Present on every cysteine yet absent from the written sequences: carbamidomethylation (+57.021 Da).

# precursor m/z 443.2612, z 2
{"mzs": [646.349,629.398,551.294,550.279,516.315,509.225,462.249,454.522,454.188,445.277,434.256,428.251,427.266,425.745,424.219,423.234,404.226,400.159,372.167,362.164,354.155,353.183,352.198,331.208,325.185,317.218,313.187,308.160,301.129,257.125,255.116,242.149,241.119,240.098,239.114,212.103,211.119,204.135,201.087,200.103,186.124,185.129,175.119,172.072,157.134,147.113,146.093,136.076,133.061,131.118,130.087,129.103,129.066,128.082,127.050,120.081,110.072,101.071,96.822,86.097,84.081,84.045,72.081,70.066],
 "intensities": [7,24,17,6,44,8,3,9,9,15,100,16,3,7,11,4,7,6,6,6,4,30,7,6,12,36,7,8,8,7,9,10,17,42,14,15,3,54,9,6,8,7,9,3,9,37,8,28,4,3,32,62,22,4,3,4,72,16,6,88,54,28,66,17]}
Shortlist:
* QQLAQLGK, probability 0.99
Mods: none
Theoretical neutral mass: 884.5080 Da
Intensity explained: 66%
Bonds covered: 6 of 7
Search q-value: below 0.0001
Source protein: Ketol-acid reductoisomerase (NADP(+)) (ilvC, P58256)
Residues: 12-19
Taxon: Escherichia coli
Residues whose order the peaks leave open: none
Peak identities: {"Q-17 immonium": 84.045, "K-17 immonium": 84.081, "L/I immonium": 86.097, "a1": 101.071, "y1-18": 129.103, "y1-17": 130.087, "y1": 147.113, "internal-LA-28": 157.134, "internal-LA": 185.129, "y2-18": 186.124, "internal-AQ": 200.103, "y2": 204.135, "b2-18": 239.114, "b2-17": 240.098, "internal-QL": 242.149, "b2": 257.125, "internal-QLA": 313.187, "y3": 317.218, "b3-18": 352.198, "b3-17": 353.183, "b4-18": 423.234, "b4-17": 424.219, "y4-18": 427.266, "y4-17": 428.251, "prec-18(2+)": 434.256, "y4": 445.277, "y5": 516.315, "b5-18": 551.294, "y6": 629.398}

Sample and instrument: Taxon: Escherichia coli. Sample conditions: strain: K-12; material: cell pellet; medium: M9 minimal medium with glucose. Proteolysis: trypsin. Fragmentation by HCD; spectra measured on Q Exactive Plus.